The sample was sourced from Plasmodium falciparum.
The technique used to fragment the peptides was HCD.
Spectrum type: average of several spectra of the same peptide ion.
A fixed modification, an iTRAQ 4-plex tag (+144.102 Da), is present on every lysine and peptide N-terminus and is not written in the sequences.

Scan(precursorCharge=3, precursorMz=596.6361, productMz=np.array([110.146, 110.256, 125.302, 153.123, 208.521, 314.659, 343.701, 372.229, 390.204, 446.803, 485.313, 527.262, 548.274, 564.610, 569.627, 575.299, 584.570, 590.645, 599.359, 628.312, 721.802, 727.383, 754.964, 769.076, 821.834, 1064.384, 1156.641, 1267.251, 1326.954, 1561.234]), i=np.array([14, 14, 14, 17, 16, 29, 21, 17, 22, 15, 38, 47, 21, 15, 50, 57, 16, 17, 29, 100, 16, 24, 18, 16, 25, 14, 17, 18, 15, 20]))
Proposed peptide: ININSM[Oxidation]NNVTHTNR
Probability correct: 99%
Other contenders: none close
Calculated monoisotopic mass: 1786.8866 Da; Matched intensity: 48%; Backbone bonds with an ion: 7 of 13; Order not shown by the fragments: I1-N2, S5-N8, T12-R14
Fragment ions: y5^2+ (314.659) | b2 (372.229) | y3 (390.204) | b3 (485.313) | y4 (527.262) | precursor-64^3+ (575.299) | b4 (599.359) | y5 (628.312) | y6 (727.383)